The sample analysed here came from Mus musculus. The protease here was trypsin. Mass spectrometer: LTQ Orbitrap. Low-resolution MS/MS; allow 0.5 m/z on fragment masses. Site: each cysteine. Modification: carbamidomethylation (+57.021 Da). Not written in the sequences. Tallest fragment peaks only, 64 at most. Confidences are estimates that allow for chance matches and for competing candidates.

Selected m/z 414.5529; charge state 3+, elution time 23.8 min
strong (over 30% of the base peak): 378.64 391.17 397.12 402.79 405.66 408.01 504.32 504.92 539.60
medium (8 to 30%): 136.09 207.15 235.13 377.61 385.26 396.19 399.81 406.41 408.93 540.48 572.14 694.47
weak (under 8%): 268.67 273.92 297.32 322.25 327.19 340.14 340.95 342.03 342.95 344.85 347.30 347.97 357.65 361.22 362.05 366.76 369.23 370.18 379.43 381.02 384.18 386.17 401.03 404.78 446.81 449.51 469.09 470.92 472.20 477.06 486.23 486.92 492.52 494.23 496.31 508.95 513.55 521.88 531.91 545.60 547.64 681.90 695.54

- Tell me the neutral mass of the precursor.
  1240.637 Da, found by subtracting 1.00728 from the m/z and multiplying the difference by 3.

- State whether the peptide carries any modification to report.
  Yes. Mods: a heavy SILAC label on K11.

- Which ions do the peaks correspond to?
  y3 at 391.17, y6 at 694.47, y7++ at 397.12, y9++ at 504.32, y10++ at 539.60, b2 at 235.13, a2 at 207.15

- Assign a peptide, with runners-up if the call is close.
  YADVVTTTTHK[+6.0201]
How sure: 0.99
Could also be: -